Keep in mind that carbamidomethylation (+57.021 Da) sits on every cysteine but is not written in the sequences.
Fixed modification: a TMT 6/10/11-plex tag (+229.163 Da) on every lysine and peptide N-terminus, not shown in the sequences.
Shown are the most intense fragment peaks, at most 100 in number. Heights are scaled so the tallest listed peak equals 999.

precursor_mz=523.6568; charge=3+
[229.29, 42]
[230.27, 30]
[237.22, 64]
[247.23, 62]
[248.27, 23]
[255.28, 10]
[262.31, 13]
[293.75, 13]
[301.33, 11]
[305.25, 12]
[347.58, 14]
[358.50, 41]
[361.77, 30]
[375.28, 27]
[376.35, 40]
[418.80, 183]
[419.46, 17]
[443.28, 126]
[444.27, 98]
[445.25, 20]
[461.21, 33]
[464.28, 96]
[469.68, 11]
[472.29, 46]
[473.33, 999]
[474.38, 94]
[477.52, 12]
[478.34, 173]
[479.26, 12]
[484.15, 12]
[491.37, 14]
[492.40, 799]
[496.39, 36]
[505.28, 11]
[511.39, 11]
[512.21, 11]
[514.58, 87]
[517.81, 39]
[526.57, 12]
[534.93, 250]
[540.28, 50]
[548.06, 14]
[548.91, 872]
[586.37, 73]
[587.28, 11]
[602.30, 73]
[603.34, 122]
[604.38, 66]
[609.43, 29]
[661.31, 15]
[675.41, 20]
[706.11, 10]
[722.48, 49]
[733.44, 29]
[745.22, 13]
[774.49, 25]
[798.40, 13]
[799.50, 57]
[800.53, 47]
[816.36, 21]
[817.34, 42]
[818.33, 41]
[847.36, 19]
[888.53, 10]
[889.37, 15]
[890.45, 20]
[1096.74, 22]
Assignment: EHLLNFLPK
Confidence: high, 99%
Mods: only the fixed ones
Precursor mass error: -0.4 ppm
Intensity explained: 66%
Backbone bonds with an ion: 7 of 8
From protein: Ubiquitin hydrolase (PAPYR_2143, A0ABQ8UTZ8)
Location: 53-61
Order not fixed by the main ion series: E1-H2
Assigned peaks: 237.22 y2++; 361.77 b4++; 376.35 y1; 418.80 b5++; 473.33 y2; 474.38 y2 isotope; 478.34 b2-H2O; 479.26 b2-H2O isotope; 492.40 b6++; 496.39 b2; 517.81 parent-H2O+++; 548.91 b7++; 586.37 y3; 587.28 y3 isotope; 609.43 b3; 722.48 b4; 733.44 y4; 1096.74 b7

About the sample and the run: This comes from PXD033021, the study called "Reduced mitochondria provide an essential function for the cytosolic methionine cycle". The sample comes from Paratrimastix pyriformis. Sample details: material: cells; tmt channels: differential centrifugation subcellular fractions (LOPIT). The protease here was trypsin. How were the spectra acquired? On Orbitrap Fusion, using CID. Fragment m/z values are accurate only to about 0.5.